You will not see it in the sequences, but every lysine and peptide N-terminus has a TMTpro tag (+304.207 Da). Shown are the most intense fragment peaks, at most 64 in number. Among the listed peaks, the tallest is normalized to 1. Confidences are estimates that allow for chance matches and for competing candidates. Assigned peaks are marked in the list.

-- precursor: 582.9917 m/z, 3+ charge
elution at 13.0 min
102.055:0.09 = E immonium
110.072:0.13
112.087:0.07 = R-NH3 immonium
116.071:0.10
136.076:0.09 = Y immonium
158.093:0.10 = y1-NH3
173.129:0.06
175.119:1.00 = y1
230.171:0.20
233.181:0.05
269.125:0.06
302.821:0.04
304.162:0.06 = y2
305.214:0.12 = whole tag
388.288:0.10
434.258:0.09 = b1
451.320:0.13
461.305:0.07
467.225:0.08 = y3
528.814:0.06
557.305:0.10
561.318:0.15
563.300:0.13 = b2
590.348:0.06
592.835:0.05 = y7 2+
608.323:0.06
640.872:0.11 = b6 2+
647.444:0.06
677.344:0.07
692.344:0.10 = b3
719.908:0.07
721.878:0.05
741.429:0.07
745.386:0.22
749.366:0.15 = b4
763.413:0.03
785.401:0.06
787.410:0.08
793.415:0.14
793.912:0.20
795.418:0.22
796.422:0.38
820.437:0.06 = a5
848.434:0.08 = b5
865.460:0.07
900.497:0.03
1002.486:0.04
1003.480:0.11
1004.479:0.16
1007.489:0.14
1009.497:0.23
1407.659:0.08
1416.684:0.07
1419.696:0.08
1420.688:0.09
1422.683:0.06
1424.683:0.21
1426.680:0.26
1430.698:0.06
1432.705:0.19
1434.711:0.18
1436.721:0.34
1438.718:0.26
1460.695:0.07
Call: EEEGVKYER
Confidence: 99%
Explained intensity: 29% | Cleavages seen: 8 of 8

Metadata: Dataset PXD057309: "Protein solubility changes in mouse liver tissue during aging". Sample origin: Mus musculus. Sample conditions: run type: fraction series; material: liver; fraction: 15. For digestion, trypsin was used. Run on Orbitrap Exploris 480, fragmented with HCD.